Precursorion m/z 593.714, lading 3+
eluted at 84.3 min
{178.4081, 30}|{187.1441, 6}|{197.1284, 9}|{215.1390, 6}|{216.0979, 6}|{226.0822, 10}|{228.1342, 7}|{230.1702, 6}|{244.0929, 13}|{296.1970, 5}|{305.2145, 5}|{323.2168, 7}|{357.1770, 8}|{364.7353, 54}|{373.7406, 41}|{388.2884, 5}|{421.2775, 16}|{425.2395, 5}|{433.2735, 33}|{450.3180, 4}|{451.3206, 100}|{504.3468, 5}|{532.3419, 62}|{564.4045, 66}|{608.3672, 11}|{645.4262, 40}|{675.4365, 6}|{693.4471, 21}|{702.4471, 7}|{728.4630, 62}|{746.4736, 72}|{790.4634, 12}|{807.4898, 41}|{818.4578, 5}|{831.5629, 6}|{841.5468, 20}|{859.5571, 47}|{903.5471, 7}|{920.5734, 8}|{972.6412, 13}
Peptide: [TMTpro]-QVITLLNELK[TMTpro] - very high, 99%
Mods: a TMTpro tag on the N-terminus and a TMTpro tag on K10 | Molecular formula: C69[13C]14H145N15[15N]4O22 | Cleavages seen: 9 of 9 | Source protein: 3-ketoacyl-CoA thiolase, peroxisomal (ACAA1, P09110) | Organism: Homo sapiens | Residues the ladder does not order: none
Fragment assignments:
m/z 451.3206: y1
m/z 564.4045: y2
m/z 693.4471: y3
m/z 807.4898: y4
m/z 920.5734: y5
m/z 433.2735: b1
m/z 532.3419: b2
m/z 645.4262: b3
m/z 746.4736: b4
m/z 859.5571: b5
m/z 972.6412: b6
m/z 675.4365: y3-H2O
m/z 790.4634: y4-NH3
m/z 903.5471: y5-NH3
m/z 728.4630: b4-H2O
m/z 841.5468: b5-H2O
m/z 504.3468: a2
m/z 831.5629: a5
m/z 187.1441: int(IT-CO)
m/z 197.1284: int(IT-H2O)
m/z 215.1390: int(IT)
m/z 216.0979: int(NE-CO)
m/z 226.0822: int(NE-H2O)
m/z 228.1342: int(LN)
m/z 244.0929: int(NE)
m/z 357.1770: int(LNE)
m/z 305.2145: intact tag

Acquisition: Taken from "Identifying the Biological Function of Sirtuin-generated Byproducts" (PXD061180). Material from Homo sapiens was analysed. Experimental condition: strain: HCT116; material: cell lysate; extract: soluble fraction after 48-58 °C heat gradient; multiplexed treatments: water control, O-acetyl-ADP-ribose, ADP-ribose, nicotinamide, NAD, AMP (1 mM each). The digestion used trypsin. The measurements used Orbitrap Fusion Lumos as the mass spectrometer and HCD for fragmentation.